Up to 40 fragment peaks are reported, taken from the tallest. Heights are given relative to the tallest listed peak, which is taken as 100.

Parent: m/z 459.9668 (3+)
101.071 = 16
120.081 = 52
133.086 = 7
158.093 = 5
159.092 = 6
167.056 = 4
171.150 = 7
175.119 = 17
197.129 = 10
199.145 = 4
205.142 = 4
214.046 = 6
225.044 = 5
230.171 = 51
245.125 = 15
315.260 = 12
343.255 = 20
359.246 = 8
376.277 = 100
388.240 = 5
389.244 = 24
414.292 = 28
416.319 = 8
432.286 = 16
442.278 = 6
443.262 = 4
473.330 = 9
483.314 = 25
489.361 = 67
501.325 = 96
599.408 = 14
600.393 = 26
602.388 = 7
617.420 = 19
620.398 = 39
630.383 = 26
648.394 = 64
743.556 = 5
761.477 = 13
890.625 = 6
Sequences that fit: {"[TMT6plex]-IASFLQLK[TMT6plex]": 0.99}
Molecular formula: C60[13C]8H114N12[15N]2O15 | Error: -0.8 ppm | Matched intensity: 80% | Source protein: Probable helicase with zinc finger domain (HELZ, P42694) | Order not shown by the fragments: none
Peak identities:
101.071 = 16 immonium Q
120.081 = 52 immonium F
133.086 = 7 ?
158.093 = 5 ?
159.092 = 6 ?
167.056 = 4 ?
171.150 = 7 ?
175.119 = 17 ?
197.129 = 10 ?
199.145 = 4 ?
205.142 = 4 ?
214.046 = 6 ?
225.044 = 5 ?
230.171 = 51 intact tag
245.125 = 15 ?
315.260 = 12 a1
343.255 = 20 b1
359.246 = 8 y1-NH3
376.277 = 100 y1
388.240 = 5 ?
389.244 = 24 ?
414.292 = 28 b2
416.319 = 8 ?
432.286 = 16 ?
442.278 = 6 ?
443.262 = 4 ?
473.330 = 9 a3
483.314 = 25 b3-H2O
489.361 = 67 y2
501.325 = 96 b3
599.408 = 14 y3-H2O
600.393 = 26 y3-NH3
602.388 = 7 ?
617.420 = 19 y3
620.398 = 39 a4
630.383 = 26 b4-H2O
648.394 = 64 b4
743.556 = 5 ?
761.477 = 13 b5
890.625 = 6 ?

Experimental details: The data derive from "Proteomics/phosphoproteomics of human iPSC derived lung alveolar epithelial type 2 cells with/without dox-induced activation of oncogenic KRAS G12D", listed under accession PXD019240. Source species: Homo sapiens. Conditions of this sample: strain: iPSC line with NKX2-1 GFP and SFTPC tdTomato reporters; material: iPSC-derived alveolar epithelial type 2 cells; genotype: doxycycline-inducible KRAS G12D in AAVS1; extract: whole proteome; tmt mix: doxycycline vs vehicle. The proteins were cleaved with trypsin. Acquisition instrument: Q Exactive HF-X. Processing: isotope clusters collapsed and converted to charge 1; other peaks left as measured.